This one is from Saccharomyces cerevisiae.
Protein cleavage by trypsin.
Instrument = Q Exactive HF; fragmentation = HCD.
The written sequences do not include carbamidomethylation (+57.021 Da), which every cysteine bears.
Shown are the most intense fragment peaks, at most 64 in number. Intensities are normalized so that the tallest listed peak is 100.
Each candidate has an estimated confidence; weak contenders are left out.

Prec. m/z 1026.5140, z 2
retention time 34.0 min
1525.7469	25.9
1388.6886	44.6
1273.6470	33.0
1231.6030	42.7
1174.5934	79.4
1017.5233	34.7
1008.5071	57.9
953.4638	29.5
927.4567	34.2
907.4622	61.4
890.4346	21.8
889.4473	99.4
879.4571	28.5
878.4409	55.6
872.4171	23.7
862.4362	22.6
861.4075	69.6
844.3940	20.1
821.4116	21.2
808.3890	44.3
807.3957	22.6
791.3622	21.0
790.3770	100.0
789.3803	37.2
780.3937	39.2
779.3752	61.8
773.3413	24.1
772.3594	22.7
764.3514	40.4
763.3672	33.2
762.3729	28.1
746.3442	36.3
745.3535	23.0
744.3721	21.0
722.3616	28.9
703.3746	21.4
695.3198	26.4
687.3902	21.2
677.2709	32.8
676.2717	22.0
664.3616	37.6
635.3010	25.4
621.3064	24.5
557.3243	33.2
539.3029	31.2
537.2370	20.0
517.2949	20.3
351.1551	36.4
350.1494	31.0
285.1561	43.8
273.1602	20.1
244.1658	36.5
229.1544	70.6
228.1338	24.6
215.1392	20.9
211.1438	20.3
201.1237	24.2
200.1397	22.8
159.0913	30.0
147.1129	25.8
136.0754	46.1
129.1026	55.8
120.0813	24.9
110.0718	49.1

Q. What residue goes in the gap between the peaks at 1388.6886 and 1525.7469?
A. The gap equals 137.0583 and corresponds to histidine (H), which has a residue mass of 137.0589.

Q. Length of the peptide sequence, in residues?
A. Number of residues: 18.

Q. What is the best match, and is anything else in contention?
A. GNIIEHDVPEHFFGELAK
Assignment confidence: confident, 99%

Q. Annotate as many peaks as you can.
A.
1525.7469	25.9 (y13)
1388.6886	44.6 (y12)
1273.6470	33.0 (y11)
1231.6030	42.7 (unknown)
1174.5934	79.4 (y10)
1017.5233	34.7 (parent-H2O++)
1008.5071	57.9 (unknown)
953.4638	29.5 (b17++)
927.4567	34.2 (unknown)
907.4622	61.4 (unknown)
890.4346	21.8 (unknown)
889.4473	99.4 (unknown)
879.4571	28.5 (unknown)
878.4409	55.6 (b8)
872.4171	23.7 (unknown)
862.4362	22.6 (unknown)
861.4075	69.6 (b15++)
844.3940	20.1 (unknown)
821.4116	21.2 (unknown)
808.3890	44.3 (unknown)
807.3957	22.6 (unknown)
791.3622	21.0 (unknown)
790.3770	100.0 (unknown)
789.3803	37.2 (unknown)
780.3937	39.2 (unknown)
779.3752	61.8 (b7)
773.3413	24.1 (unknown)
772.3594	22.7 (unknown)
764.3514	40.4 (unknown)
763.3672	33.2 (y13++)
762.3729	28.1 (unknown)
746.3442	36.3 (unknown)
745.3535	23.0 (unknown)
744.3721	21.0 (unknown)
722.3616	28.9 (unknown)
703.3746	21.4 (unknown)
695.3198	26.4 (unknown)
687.3902	21.2 (unknown)
677.2709	32.8 (unknown)
676.2717	22.0 (unknown)
664.3616	37.6 (y6)
635.3010	25.4 (unknown)
621.3064	24.5 (b11++)
557.3243	33.2 (unknown)
539.3029	31.2 (unknown)
537.2370	20.0 (unknown)
517.2949	20.3 (y5)
351.1551	36.4 (unknown)
350.1494	31.0 (unknown)
285.1561	43.8 (b3)
273.1602	20.1 (unknown)
244.1658	36.5 (unknown)
229.1544	70.6 (unknown)
228.1338	24.6 (unknown)
215.1392	20.9 (unknown)
211.1438	20.3 (unknown)
201.1237	24.2 (y2-NH3)
200.1397	22.8 (y2-H2O)
159.0913	30.0 (unknown)
147.1129	25.8 (y1)
136.0754	46.1 (unknown)
129.1026	55.8 (y1-H2O)
120.0813	24.9 (immonium F)
110.0718	49.1 (immonium H)

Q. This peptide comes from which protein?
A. Elongation factor 3A (YEF3, P16521), residues 39 to 56.